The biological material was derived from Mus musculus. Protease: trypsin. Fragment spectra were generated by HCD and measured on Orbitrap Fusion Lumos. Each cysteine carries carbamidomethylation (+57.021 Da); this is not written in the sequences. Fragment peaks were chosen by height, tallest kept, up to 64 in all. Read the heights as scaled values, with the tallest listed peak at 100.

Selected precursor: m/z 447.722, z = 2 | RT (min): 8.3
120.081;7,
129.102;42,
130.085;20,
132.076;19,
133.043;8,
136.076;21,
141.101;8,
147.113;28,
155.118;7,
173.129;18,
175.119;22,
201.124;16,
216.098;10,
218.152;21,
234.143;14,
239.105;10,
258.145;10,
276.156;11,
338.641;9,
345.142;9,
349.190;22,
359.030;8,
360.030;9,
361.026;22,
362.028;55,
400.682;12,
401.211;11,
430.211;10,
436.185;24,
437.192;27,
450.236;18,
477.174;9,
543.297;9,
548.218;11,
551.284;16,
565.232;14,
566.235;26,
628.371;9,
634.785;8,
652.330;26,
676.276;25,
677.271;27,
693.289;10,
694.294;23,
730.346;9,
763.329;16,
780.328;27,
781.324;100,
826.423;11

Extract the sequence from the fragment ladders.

Precursor record: m/z 447.722 | charge 2+ | neutral mass 893.429 Da.

We read the y series from the C-terminus, starting from water plus a proton (19.018):
y1 147.113: +128.095 = K
y2 218.152: +71.039 = A
y3 349.190: +131.038 = M
y4 450.236: +101.046 = T
y5 551.284: +101.048 = T
y6 652.330: +101.046 = T
Subtract the last y ion from the whole peptide (MH+): 242.11 = perhaps E + L/I, or N + Q (order unknown)

Combined: (242.11 Da)TTTMAK. These steps give only the mass of each gap.

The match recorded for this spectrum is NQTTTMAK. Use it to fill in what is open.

242.11 Da is NQ, whose residues add up to 242.102.
Whole peptide: calculated 893.428 Da, measured 893.429.

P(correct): 0.99
Interpreted peaks: 129.102 is y1-H2O | 130.085 is y1-NH3 | 147.113 is y1 | 201.124 is y2-NH3 | 218.152 is y2 | 349.190 is y3 | 450.236 is y4 | 551.284 is y5 | 652.330 is y6